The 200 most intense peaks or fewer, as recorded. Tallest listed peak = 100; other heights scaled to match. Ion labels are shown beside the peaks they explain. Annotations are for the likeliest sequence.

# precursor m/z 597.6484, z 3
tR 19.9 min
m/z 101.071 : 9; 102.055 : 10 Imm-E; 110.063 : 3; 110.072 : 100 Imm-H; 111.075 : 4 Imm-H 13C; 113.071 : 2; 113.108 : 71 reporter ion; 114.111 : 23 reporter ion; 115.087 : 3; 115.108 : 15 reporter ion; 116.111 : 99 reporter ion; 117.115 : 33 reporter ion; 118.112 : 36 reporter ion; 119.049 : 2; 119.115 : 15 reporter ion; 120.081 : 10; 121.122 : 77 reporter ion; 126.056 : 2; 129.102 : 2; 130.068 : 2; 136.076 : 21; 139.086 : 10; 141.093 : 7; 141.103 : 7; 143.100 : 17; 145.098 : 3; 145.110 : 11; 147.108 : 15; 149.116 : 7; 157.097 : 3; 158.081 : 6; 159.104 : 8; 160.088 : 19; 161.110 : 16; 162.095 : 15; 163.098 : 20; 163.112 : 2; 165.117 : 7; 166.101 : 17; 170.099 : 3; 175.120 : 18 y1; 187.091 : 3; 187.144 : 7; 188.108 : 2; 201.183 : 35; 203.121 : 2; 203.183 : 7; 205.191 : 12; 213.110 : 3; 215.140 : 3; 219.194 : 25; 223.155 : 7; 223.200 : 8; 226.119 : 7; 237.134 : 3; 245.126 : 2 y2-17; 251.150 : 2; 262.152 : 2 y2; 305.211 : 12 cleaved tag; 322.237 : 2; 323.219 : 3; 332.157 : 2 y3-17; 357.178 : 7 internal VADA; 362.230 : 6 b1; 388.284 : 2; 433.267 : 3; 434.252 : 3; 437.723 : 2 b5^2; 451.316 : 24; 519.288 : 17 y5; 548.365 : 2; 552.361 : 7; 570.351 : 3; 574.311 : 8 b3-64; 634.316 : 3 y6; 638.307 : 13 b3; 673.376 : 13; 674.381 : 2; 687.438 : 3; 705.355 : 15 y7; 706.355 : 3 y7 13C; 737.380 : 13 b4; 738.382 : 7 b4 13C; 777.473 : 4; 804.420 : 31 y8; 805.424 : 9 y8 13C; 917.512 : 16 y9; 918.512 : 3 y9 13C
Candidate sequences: {"(+304.21)-GM(+15.99)EVHIVADAVSSR": 0.99}
Molecular formula: C68[13C]7H127N22[15N]O25S | Calculated monoisotopic mass: 1789.9299 Da | Precursor mass error: -3.7 ppm | Cleavages seen: 10 of 13

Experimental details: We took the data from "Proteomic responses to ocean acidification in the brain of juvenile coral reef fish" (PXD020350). The sample analysed here came from Acanthochromis polyacanthus. Proteins were subjected to digestion with trypsin. The instrument used was Q Exactive HF.